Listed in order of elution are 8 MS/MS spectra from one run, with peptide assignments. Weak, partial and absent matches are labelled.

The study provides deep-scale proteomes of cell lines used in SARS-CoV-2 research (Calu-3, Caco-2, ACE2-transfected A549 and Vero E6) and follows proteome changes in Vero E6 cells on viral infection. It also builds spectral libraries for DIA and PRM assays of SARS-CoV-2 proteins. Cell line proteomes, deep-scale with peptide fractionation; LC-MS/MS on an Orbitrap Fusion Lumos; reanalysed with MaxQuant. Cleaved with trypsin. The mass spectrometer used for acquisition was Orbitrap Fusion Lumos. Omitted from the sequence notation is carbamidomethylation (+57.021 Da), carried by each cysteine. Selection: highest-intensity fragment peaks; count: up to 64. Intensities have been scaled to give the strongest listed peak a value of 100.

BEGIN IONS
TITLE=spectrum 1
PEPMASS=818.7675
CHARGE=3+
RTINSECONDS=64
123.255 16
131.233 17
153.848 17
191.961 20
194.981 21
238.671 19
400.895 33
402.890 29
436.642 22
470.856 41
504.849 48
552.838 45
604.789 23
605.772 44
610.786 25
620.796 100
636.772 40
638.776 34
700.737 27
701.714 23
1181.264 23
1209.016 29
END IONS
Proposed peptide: none found

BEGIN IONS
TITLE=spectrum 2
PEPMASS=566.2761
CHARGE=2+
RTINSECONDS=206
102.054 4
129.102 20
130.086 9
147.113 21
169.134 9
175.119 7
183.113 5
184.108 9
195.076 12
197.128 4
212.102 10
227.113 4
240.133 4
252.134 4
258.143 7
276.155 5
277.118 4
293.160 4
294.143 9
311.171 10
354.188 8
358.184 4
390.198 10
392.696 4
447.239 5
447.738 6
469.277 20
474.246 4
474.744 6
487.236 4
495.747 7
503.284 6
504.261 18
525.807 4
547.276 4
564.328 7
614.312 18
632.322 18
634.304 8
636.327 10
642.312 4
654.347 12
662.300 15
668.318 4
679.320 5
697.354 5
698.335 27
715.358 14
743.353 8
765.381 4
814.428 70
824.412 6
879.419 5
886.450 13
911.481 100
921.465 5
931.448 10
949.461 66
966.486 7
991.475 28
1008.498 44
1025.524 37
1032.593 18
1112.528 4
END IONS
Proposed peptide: no confident match

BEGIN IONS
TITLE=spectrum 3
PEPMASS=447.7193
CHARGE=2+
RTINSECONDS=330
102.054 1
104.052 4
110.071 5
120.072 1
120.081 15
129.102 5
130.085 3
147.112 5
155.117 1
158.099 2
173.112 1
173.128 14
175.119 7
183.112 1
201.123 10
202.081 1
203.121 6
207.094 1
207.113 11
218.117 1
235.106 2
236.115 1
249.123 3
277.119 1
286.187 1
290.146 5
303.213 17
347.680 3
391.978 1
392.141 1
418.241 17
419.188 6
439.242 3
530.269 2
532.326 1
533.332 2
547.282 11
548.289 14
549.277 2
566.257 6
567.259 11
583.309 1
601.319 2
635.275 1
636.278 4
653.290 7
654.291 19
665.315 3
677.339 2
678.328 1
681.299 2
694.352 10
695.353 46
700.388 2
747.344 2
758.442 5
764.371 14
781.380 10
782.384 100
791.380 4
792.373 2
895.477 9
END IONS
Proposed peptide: no peptide assigned

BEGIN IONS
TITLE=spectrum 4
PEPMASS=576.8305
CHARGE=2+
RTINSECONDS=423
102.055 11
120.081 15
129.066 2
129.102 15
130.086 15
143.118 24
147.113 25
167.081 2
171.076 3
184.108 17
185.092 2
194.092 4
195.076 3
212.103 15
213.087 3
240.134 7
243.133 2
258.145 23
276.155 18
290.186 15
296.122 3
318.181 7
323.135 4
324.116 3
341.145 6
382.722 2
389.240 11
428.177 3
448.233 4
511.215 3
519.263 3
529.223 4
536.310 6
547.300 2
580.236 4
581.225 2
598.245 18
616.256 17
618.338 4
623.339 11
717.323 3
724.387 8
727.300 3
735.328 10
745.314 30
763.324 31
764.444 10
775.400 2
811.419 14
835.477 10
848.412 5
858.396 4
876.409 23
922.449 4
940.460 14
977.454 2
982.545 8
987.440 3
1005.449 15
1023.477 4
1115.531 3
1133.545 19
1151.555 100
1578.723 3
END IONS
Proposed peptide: no confident match

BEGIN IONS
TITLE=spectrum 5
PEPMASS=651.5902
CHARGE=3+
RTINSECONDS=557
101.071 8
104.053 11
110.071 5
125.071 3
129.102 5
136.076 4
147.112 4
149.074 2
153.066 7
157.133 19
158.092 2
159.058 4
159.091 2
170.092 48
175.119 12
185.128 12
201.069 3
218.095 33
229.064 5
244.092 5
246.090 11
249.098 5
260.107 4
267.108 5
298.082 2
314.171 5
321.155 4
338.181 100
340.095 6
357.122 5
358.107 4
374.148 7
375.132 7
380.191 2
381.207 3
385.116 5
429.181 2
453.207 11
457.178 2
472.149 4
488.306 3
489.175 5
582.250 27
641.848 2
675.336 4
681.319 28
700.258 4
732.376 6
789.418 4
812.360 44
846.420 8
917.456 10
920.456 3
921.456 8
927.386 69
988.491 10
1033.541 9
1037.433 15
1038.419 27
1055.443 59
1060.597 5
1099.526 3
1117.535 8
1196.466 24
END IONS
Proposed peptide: no peptide assigned

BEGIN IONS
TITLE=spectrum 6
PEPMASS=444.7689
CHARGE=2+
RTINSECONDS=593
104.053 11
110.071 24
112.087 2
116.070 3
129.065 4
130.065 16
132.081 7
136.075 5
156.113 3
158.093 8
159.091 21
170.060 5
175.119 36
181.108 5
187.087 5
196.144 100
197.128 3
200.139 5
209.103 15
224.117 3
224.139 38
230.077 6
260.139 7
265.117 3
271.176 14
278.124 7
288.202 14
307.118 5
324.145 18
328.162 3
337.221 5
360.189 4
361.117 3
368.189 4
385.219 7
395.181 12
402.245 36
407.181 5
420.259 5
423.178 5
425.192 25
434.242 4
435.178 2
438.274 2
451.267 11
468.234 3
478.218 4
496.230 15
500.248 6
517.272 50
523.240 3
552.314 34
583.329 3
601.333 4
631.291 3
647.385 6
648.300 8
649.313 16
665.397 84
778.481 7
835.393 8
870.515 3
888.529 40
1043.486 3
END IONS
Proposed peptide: unidentified

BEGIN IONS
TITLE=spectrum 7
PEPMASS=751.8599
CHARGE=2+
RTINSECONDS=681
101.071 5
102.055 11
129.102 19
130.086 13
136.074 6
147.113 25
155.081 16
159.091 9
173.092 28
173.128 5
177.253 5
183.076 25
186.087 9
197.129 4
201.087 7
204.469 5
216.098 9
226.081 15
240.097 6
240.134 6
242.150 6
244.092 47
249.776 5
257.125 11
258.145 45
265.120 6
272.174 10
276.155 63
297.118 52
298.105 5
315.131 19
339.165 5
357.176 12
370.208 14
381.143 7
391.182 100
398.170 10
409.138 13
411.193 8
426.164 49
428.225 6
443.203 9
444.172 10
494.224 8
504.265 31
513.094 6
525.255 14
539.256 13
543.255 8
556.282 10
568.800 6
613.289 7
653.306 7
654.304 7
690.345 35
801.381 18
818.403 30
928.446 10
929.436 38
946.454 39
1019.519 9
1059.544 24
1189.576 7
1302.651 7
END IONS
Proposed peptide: no confident match

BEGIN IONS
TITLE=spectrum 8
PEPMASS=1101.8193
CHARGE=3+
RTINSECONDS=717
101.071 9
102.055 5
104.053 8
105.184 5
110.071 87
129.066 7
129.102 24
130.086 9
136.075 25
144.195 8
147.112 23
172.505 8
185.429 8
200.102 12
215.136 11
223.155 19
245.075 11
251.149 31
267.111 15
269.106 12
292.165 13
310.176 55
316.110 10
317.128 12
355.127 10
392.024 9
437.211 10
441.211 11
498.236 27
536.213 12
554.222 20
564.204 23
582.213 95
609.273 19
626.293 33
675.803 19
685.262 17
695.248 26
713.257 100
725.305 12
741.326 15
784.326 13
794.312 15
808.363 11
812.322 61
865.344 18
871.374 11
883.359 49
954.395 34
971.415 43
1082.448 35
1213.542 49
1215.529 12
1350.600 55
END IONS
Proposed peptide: EDAEHMVAAQQDTLDADIHIETEDQGMYK
Match confidence: 0.99
Peak identities: 101.071 is Q immonium; 102.055 is a1; 104.053 is M immonium; 110.071 is H immonium; 129.102 is y1-H2O; 130.086 is y1-NH3; 136.075 is Y immonium; 147.112 is y1; 200.102 is internal-AQ; 215.136 is internal-TL; 223.155 is internal-IH-CO; 245.075 is b2; 251.149 is internal-IH; 269.106 is internal-HM; 292.165 is y2-H2O; 310.176 is y2; 316.110 is b3; 317.128 is internal-QGM; 437.211 is internal-ADIH; 441.211 is y3; 498.236 is y4; 554.222 is a5; 564.204 is b5-H2O; 582.213 is b5; 609.273 is y5-NH3; 626.293 is y5; 675.803 is y11^2; 685.262 is a6; 695.248 is b6-H2O; 713.257 is b6; 741.326 is y6; 784.326 is a7; 794.312 is b7-H2O; 812.322 is b7; 865.344 is b8-H2O; 883.359 is b8; 954.395 is b9; 971.415 is y8; 1082.448 is b10; 1213.542 is y10; 1350.600 is y11